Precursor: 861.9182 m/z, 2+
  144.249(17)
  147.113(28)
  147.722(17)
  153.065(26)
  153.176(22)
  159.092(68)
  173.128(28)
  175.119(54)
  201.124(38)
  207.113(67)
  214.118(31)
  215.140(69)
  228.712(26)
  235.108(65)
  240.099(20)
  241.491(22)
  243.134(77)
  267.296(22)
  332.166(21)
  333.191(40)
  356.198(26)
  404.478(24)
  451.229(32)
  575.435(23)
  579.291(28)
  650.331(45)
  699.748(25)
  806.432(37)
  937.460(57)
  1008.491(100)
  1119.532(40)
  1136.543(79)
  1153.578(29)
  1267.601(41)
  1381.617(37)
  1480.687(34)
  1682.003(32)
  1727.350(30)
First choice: LEVNMQAMK[+27.9949]AQFER 90%
Modifications: formylation on K9; Theoretical neutral mass: 1721.8229 Da; Share of listed intensity explained: 49%; Bond coverage: 10 of 13; Observed mass: 1721.822 Da
Peak labels: [(175.119, "y1"), (214.118, "internal-VN"), (215.140, "a2"), (243.134, "b2"), (451.229, "y3"), (579.291, "y4"), (650.331, "y5"), (937.460, "y7"), (1008.491, "y8"), (1119.532, "y9-NH3"), (1136.543, "y9"), (1267.601, "y10"), (1381.617, "y11"), (1480.687, "y12")]

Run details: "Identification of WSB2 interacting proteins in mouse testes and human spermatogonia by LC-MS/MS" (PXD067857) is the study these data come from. The study's record names Homo sapiens and Mus musculus. The digest was prepared with trypsin. Measurements were performed with Orbitrap Fusion Lumos as the instrument. Where isotope peaks gave a fragment's charge, it was converted to its singly charged m/z.